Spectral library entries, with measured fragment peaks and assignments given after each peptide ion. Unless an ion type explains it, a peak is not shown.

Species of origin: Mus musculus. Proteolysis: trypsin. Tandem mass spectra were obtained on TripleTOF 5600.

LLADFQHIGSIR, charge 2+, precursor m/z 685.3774
110.072(33) "H immonium"
120.080(33) "F immonium"
199.181(52) "a2"
227.174(26) "b2"
300.153(27) "int LAD"
413.241(23) "b4"
432.260(63) "y4"
536.791(26) "y9++"
545.338(70) "y5"
572.305(23) "y10++"
682.399(100) "y6"
793.432(30) "y7-NH3"
810.459(41) "y7"
957.511(41) "y8"
1072.572(49) "y9"
1143.589(96) "y10"
1256.678(36) "y11"
Chance of being right: 99%

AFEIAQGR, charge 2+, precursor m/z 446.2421
120.082(99) "F immonium"
175.122(27) "y1"
191.118(72) "a2"
200.105(15) "int AQ"
219.116(21) "b2"
232.140(13) "y2"
277.122(20) "int FE"
313.190(13) "int IAQ"
343.178(16) "y3-NH3"
360.200(16) "y3"
431.234(100) "y4"
544.323(87) "y5"
655.340(10) "y6-H2O"
673.356(63) "y6"
Chance of being right: 99%

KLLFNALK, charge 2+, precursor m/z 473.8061
120.079(65) "F immonium"
129.102(100) "y1-H2O"
242.182(19) "b2"
260.197(20) "y2"
331.237(23) "y3"
333.153(54) "int FNA"
445.271(16) "y4"
446.233(29) "int LFNA"
592.337(31) "y5"
670.383(23) "b6-NH3"
705.420(65) "y6"
818.510(46) "y7"
Chance of being right: 99%

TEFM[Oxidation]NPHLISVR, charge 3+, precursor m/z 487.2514
110.074(37) "H immonium"
120.082(64) "F immonium"
158.094(20) "y1-NH3"
175.121(25) "y1"
201.125(27) "int IS"
203.104(63) "a2"
207.127(17) "int PH-CO"
223.157(22) "int HL-CO"
227.177(15) "int LI"
231.095(32) "b2"
235.120(68) "int PH"
251.152(39) "int HL"
348.207(19) "int PHL"
361.226(25) "y3"
362.731(22) "y6++"
474.307(66) "y4"
587.392(100) "y5"
724.451(37) "y6"
821.498(83) "y7"
935.535(24) "y8"
Chance of being right: 99%